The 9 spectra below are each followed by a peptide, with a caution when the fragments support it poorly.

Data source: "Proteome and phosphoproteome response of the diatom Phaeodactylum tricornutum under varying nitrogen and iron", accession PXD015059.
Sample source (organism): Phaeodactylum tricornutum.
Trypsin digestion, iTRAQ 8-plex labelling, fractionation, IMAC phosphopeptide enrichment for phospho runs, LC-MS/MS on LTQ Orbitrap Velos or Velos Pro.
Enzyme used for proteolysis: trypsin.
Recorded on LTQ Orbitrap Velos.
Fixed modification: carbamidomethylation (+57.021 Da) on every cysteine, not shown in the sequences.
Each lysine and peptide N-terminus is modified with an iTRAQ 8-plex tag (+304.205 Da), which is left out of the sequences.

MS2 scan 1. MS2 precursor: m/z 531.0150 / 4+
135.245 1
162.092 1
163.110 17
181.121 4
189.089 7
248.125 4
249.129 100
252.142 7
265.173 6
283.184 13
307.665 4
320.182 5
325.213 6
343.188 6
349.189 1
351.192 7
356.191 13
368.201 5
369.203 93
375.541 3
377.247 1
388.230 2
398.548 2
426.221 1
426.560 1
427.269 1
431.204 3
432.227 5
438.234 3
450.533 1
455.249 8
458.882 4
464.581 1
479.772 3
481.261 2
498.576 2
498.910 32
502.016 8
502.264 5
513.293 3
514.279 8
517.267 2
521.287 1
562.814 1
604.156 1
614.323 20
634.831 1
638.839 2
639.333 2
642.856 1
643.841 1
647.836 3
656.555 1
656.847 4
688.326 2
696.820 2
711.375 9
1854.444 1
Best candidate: RPREDS(+79.97)PSTPPEVNR
Match confidence: near certain, 98%
Elemental formula: C78[13C]7H142N28[15N]O32P
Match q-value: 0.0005
Order not fixed by the main ion series: R1-D5, S6-T9, V13-R15
Fragment assignments: 307.67 (y5++), 320.18 (b5+++), 356.19 (y6++), 388.23 (y3), 479.77 (b5++), 514.28 (b6-H3PO4++), 517.27 (y4), 614.32 (y5), 656.85 (b9-H3PO4++), 711.38 (y6)

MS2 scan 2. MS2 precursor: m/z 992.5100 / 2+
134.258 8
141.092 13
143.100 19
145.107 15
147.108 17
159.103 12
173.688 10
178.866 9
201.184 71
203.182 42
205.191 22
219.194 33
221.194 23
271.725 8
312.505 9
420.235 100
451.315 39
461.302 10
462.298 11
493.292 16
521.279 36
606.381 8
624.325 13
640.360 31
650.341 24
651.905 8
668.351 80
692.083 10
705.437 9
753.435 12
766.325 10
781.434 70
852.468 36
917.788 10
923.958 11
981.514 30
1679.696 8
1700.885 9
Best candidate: DTFLAETAS(+79.97)AAAK
Match confidence: toss-up, 60%
Lower-ranked matches: DTFLAET(+79.97)ASAAAK (toss-up, 40%)
Too few site-determining ions to place the modification firmly.
Fragment assignments, taking the likeliest candidate: 420.24 (b1), 451.32 (y1), 493.29 (a2), 521.28 (b2), 640.36 (a3), 650.34 (b3-H2O), 668.35 (b3), 753.44 (a4), 781.43 (b4), 852.47 (b5), 981.51 (b6)

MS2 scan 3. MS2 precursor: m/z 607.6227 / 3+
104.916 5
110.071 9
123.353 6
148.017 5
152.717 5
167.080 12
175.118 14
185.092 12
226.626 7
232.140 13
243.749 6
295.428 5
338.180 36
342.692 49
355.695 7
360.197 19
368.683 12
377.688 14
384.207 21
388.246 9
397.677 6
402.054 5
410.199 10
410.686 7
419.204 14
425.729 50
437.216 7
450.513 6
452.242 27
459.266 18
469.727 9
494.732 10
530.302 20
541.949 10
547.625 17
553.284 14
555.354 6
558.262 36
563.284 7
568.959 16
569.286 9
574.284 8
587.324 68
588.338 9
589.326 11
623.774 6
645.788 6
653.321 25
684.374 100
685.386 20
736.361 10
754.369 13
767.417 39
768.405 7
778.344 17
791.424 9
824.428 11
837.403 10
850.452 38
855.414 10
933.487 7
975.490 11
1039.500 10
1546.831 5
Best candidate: M(+15.99)SNTTTT(+79.97)PGAVQGR
Match confidence: very likely, 90%
Lower-ranked matches: M(+15.99)SNTTT(+79.97)TPGAVQGR (long shot, 5%)
Too few site-determining ions to place the modification firmly.
Elemental formula: C63[13C]7H122N22[15N]O29PS
Order not fixed by the main ion series: S2-N3, T6-T7
Fragment assignments, taking the likeliest candidate: 175.12 (y1), 232.14 (y2), 342.69 (y7++), 360.20 (y3), 384.21 (y8-H3PO4++), 452.24 (b1), 459.27 (y4), 530.30 (y5), 587.32 (y6), 589.33 (b3-CH4SO), 653.32 (b3), 684.37 (y7), 736.36 (b4-H2O), 754.37 (b4), 767.42 (y8-H3PO4), 837.40 (b5-H2O), 855.41 (b5), 1039.50 (b7-H3PO4)

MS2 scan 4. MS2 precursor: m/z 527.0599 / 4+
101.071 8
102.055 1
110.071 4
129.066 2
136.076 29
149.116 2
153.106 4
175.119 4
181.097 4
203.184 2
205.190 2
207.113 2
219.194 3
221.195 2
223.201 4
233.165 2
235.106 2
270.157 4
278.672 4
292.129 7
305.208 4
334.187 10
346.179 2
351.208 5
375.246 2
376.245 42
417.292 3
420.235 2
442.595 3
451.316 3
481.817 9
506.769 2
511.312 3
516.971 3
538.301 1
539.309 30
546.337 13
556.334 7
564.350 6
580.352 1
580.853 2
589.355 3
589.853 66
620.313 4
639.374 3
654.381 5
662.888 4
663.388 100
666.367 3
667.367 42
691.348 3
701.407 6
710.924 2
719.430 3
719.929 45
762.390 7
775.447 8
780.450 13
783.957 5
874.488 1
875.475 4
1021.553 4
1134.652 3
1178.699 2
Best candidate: AYQIFSEEILKR
Match confidence: near certain, 99%
Elemental formula: C83[13C]14H157N23[15N]2O26
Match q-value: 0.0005
Order not fixed by the main ion series: I9-K11
Fragment assignments: 101.07 (imm(Q)), 102.06 (imm(E)), 136.08 (imm(Y)), 175.12 (y1), 207.11 (int FS-CO), 235.11 (int FS), 292.13 (int YQ), 376.25 (b1), 417.29 (y4++), 442.60 (y8+++), 481.82 (y5++), 511.31 (a2), 539.31 (b2), 546.34 (y6++), 580.85 (y7-H2O++), 589.85 (y7++), 639.37 (a3), 654.38 (y8-H2O++), 663.39 (y8++), 667.37 (b3), 710.92 (y9-H2O++), 719.93 (y9++), 775.45 (y10-NH3++), 780.45 (b4), 783.96 (y10++), 1178.70 (y7)

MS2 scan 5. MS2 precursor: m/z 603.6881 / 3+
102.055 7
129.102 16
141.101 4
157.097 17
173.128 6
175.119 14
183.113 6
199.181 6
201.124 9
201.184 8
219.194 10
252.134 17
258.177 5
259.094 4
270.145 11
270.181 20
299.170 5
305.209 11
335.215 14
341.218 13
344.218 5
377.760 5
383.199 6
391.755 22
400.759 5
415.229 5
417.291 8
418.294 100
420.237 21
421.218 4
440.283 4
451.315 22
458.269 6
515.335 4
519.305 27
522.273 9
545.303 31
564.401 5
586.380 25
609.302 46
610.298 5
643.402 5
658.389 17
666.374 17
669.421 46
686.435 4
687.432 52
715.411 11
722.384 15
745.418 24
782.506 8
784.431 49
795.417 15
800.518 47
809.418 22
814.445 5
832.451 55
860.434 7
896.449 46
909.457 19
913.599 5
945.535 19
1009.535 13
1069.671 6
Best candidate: LPATLLSSISTM(+15.99)VR
Match confidence: near certain, 99%
Elemental formula: C72[13C]7H141N20[15N]O24S
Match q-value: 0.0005
Order not fixed by the main ion series: P2-A3, M12-V13
Fragment assignments: 173.13 (int LS-CO), 175.12 (y1), 183.11 (int LS-H2O), 201.12 (int LS), 252.13 (int PAT-H2O), 270.15 (int PAT), 418.29 (b1), 421.22 (y3), 458.27 (y4-CH4SO), 522.27 (y4), 545.30 (y5-CH4SO), 586.38 (b3), 609.30 (y5), 658.39 (y6-CH4SO), 669.42 (b4-H2O), 687.43 (b4), 722.38 (y6), 745.42 (y7-CH4SO), 782.51 (b5-H2O), 800.52 (b5), 809.42 (y7), 832.45 (y8-CH4SO), 896.45 (y8), 913.60 (b6), 945.54 (y9-CH4SO), 1009.54 (y9)

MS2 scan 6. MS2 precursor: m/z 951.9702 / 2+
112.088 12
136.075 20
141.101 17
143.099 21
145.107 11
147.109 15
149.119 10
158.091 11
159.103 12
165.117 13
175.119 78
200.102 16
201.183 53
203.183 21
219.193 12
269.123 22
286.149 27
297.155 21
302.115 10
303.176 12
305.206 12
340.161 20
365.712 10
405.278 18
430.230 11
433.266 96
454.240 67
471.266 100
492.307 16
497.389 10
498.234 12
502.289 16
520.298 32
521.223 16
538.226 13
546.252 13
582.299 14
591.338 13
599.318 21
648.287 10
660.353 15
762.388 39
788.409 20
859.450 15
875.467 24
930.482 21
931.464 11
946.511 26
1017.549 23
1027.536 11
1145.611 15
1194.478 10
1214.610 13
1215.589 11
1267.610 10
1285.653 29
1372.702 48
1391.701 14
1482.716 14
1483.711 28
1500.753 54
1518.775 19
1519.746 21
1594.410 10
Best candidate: QSAS(+79.97)QAALYQPAQR
Match confidence: near certain, 99%
Elemental formula: C71[13C]7H128N24[15N]O28P
Order not fixed by the main ion series: P11-A12
Fragment assignments: 112.09 (imm(R-NH3)), 136.08 (imm(Y)), 158.09 (y1-NH3), 175.12 (y1), 200.10 (int QA), 286.15 (y2-NH3), 297.16 (int QPA), 303.18 (y2), 405.28 (a1), 433.27 (b1), 454.24 (y4-NH3), 471.27 (y4), 492.31 (a2), 502.29 (b2-H2O), 520.30 (b2), 582.30 (y5-NH3), 591.34 (b3), 599.32 (y5), 648.29 (y11-NH3++), 660.35 (b4-H3PO4), 762.39 (y6), 788.41 (b5-H3PO4), 859.45 (b6-H3PO4), 875.47 (y7), 930.48 (b7-H3PO4), 946.51 (y8), 1017.55 (y9), 1145.61 (y10), 1214.61 (y11-H3PO4), 1285.65 (y12-H3PO4), 1372.70 (y13-H3PO4)

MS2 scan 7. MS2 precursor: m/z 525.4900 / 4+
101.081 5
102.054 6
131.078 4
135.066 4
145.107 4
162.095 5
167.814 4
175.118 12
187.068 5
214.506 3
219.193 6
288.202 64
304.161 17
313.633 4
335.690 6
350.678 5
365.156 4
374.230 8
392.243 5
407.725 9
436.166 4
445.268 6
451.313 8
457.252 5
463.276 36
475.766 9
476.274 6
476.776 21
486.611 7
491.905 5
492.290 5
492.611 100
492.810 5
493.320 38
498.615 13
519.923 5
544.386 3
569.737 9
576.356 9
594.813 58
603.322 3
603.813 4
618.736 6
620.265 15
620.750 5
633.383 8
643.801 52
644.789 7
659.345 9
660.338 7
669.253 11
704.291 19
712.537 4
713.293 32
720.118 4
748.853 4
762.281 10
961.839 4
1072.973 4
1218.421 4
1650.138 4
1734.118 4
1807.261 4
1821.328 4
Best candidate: SALGETSYDS(+79.97)ERDER
Match confidence: very likely, 85%
Lower-ranked matches: SALGETS(+79.97)YDSERDER (long shot, 5%)
Too few site-determining ions to place the modification firmly.
Elemental formula: C75[13C]7H132N24[15N]O37P
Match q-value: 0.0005
Order not fixed by the main ion series: S7-D9, S10-D13
Fragment assignments, taking the likeliest candidate: 102.05 (imm(E)), 175.12 (y1), 304.16 (y2), 392.24 (b1), 436.17 (y6++), 445.27 (b2-H2O), 463.28 (b2), 569.74 (y9-H3PO4++), 576.36 (b3), 618.74 (y9++), 620.27 (y10-H3PO4++), 633.38 (b4), 669.25 (y10++), 713.29 (y12-H3PO4++), 762.28 (y12++), 1218.42 (y9-H2O)

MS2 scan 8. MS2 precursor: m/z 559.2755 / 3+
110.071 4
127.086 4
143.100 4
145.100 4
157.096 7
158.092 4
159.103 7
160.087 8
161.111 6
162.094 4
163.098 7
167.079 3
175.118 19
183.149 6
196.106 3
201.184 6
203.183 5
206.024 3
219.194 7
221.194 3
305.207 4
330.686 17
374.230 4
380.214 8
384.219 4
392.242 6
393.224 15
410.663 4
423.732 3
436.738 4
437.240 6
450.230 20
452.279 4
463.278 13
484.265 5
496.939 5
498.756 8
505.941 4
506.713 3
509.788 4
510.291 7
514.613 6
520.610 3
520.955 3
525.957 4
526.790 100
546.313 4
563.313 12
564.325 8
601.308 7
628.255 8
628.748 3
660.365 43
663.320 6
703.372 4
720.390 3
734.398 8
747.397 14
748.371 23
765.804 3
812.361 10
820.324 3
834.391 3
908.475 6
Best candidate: SATTS(+79.97)PSPISSTR
Match confidence: very likely, 85%
Lower-ranked matches: SATT(+79.97)SPSPISSTR (long shot, 10%)
Too few site-determining ions to place the modification firmly.
Elemental formula: C59[13C]7H115N19[15N]O28P
Order not fixed by the main ion series: T4-P6, S10-T12
Fragment assignments, taking the likeliest candidate: 158.09 (y1-NH3), 175.12 (y1), 330.69 (y6++), 392.24 (b1), 450.23 (y4), 463.28 (b2), 546.31 (b3-H2O), 563.31 (y5), 564.33 (b3), 660.37 (y6), 734.40 (b5-H3PO4), 747.40 (y7)

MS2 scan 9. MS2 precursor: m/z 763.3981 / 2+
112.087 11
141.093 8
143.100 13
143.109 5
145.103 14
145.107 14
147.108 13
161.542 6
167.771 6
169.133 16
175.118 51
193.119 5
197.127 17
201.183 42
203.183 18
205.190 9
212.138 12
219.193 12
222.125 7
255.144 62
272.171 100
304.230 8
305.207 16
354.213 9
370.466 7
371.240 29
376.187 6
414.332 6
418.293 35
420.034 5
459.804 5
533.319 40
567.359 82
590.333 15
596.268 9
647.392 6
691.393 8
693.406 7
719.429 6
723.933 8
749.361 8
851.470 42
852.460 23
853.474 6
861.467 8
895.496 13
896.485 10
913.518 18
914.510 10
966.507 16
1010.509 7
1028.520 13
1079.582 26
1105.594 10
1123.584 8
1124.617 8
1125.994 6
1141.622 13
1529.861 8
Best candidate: IDGTTS(+79.97)PVVPR
Match confidence: very likely, 90%
Lower-ranked matches: IDGTT(+79.97)SPVVPR (long shot, 10%)
Too few site-determining ions to place the modification firmly.
Elemental formula: C56[13C]7H109N17[15N]O23P
Order not fixed by the main ion series: G3-T4, T5-S6, P7-V8
Fragment assignments, taking the likeliest candidate: 112.09 (imm(R-NH3)), 169.13 (int PV-CO), 175.12 (y1), 197.13 (int PV), 255.14 (y2-NH3), 272.17 (y2), 354.21 (y3-NH3), 371.24 (y3), 418.29 (b1), 533.32 (b2), 567.36 (y5), 691.39 (b4), 861.47 (b6-H3PO4), 895.50 (y9-H3PO4), 1010.51 (y10-H3PO4)